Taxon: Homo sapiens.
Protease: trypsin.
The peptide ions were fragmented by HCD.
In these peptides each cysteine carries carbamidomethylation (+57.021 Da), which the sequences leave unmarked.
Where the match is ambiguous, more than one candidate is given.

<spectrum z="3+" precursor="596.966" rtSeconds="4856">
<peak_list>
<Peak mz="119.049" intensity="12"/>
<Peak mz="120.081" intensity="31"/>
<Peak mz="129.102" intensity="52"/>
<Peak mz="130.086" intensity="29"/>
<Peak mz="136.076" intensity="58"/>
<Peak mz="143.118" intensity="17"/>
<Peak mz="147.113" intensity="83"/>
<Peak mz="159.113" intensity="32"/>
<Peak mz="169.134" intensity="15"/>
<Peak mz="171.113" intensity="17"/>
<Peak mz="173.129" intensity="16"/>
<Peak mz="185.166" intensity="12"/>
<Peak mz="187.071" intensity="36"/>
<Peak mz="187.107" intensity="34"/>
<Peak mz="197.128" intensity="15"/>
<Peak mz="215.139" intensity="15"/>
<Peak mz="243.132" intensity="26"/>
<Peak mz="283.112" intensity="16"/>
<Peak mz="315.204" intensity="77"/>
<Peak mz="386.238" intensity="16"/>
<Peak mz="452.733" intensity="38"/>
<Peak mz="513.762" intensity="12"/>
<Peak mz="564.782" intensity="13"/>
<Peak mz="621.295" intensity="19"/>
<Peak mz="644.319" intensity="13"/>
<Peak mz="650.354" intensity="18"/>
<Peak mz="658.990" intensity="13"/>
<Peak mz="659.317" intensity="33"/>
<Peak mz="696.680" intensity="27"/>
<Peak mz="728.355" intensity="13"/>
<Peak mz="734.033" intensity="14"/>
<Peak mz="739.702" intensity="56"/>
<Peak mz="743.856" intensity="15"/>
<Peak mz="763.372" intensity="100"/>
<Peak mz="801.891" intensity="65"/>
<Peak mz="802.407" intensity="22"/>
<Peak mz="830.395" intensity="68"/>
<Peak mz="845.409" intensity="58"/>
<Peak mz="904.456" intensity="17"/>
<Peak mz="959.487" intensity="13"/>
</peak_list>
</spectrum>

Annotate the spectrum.
147.113	y1
315.204	y3
386.238	y4
644.319	y6
830.395	y8
513.762	y10++
728.355	y14++
801.891	y15++
845.409	y16++
187.107	b2
763.372	b7
959.487	b9
129.102	y1-H2O
130.086	y1-NH3
159.113	a2
169.134	internal-PV-CO
187.071	internal-DA
197.128	internal-PV
120.081	immonium F

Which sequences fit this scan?
VSFSRDAPVGEEEAPAK [very strong, 99%]